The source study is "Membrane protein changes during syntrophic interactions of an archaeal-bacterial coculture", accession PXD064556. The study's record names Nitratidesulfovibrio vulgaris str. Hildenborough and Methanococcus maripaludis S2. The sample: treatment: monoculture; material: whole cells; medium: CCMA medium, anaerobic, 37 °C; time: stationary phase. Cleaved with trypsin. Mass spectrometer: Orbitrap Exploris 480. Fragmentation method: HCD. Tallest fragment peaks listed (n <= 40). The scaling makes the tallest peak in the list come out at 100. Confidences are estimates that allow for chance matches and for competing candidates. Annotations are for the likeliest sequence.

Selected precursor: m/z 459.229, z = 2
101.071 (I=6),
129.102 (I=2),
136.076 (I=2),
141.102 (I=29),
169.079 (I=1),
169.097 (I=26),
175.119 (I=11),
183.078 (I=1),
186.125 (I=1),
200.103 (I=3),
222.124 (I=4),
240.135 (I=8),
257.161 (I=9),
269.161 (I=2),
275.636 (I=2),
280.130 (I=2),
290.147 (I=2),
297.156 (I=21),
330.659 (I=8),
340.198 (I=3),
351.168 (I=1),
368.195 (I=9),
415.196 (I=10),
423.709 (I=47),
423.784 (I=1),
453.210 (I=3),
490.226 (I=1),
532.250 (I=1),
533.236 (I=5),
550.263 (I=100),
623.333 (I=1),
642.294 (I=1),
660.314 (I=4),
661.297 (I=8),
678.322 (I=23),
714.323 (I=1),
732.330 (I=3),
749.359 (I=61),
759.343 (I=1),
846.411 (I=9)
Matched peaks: 101.071 immonium Q; 136.076 immonium Y; 141.102 a2; 169.097 b2; 175.119 y1; 200.103 int(AQ); 222.124 b3-H2O; 240.135 b3; 275.636 y4 2+; 290.147 y2; 297.156 int(PAQ); 330.659 y5-H2O 2+; 340.198 a4; 351.168 b4-NH3; 368.195 b4; 415.196 y7-NH3 2+; 423.709 y7 2+; 453.210 y3; 532.250 y4-H2O; 533.236 y4-NH3; 550.263 y4; 660.314 y5-H2O; 661.297 y5-NH3; 678.322 y5; 732.330 y6-NH3; 749.359 y6; 846.411 y7
Putative peptide: APAQPYDR
P(correct): 0.99
Formula: C40H60N12O13
Theoretical neutral mass: 916.4403 Da
Share of listed intensity explained: 94%
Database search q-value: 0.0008
Protein: Methyl-coenzyme M reductase subunit gamma (mcrG, Q6LWZ6)
Species: Methanococcus maripaludis
Observed mass: 916.443 Da
Specificity: one end was not made by the enzyme